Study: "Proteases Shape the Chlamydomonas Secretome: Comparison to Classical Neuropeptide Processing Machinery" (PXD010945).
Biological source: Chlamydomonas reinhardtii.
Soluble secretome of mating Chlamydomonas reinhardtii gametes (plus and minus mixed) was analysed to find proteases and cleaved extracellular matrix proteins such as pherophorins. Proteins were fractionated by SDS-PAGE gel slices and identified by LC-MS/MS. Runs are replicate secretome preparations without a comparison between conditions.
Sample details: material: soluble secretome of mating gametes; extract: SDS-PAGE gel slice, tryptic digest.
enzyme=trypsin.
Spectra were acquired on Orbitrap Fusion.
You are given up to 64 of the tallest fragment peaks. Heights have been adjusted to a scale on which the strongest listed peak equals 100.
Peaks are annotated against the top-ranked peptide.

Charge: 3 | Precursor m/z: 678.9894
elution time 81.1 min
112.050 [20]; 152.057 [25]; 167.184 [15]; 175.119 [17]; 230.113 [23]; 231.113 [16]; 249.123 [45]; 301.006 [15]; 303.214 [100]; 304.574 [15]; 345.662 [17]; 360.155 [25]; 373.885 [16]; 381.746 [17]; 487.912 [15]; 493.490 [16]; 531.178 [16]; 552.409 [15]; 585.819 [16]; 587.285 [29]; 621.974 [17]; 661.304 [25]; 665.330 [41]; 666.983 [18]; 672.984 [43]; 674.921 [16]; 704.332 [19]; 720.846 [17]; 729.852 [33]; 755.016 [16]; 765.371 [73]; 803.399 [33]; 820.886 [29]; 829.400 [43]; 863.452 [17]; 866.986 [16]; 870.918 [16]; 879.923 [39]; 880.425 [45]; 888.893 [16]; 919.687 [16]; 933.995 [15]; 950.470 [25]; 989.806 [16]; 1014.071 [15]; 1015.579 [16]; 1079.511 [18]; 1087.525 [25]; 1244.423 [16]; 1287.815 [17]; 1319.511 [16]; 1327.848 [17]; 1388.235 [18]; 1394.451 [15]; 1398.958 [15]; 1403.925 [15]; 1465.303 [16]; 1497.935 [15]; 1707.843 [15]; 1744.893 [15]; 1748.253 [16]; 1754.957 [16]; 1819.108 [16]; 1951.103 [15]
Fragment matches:
- y2, 303.214
- y13++, 765.371
- y15++ iso1, 880.425
- a2, 249.123
- y14++, 829.400
- precursor-H2O+++, 672.984
- y11++, 665.330
- y15++, 879.923
- y12++, 729.852
- y7, 803.399
- y14-NH3++, 820.886
- b3-H2O, 360.155
- y8, 950.470
- y9, 1087.525
- int. TQ, 230.113
- y6, 704.332
- y1, 175.119
- y12-H2O++, 720.846
- y15-H2O++, 870.918
Proposed sequence: EFTQAEIEHFVNGDDKR [near certain, 99%]
Modifications: none
Precursor mass error: +1.0 ppm
Explained intensity: 48%
Bonds covered: 11 of 16
Taxon: Chlamydomonas reinhardtii
Neutral mass: 2033.946 Da